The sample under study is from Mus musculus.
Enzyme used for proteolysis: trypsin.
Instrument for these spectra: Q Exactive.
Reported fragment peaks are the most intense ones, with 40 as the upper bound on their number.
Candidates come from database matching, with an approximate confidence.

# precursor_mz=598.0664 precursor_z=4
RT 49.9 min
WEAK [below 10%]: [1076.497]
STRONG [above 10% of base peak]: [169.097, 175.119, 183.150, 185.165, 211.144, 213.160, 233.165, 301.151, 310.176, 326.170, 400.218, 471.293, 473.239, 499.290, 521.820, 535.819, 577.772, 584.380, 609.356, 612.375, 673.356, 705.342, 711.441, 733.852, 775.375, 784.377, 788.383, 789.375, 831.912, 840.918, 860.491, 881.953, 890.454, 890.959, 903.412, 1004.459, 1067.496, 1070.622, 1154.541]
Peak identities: 310.18 y2, 473.24 y3, 673.36 y5, 788.38 y6, 903.41 y7, 1004.46 y8, 860.49 b7, 1070.62 b9, 535.82 b9(2+), 609.36 b10(2+), 1154.54 y10-H2O, 577.77 y10-H2O(2+), 326.17 int. DPL
Top candidate: KKVLFEDPLFPATDDSLYYK
P(correct): 0.90
Molecular formula: C114H169N23O33 | Mass error: +4.7 ppm | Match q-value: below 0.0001 | Stretches of unproven order: K1-D7, P8-L9, P11-A12, S16-L17, Y19-K20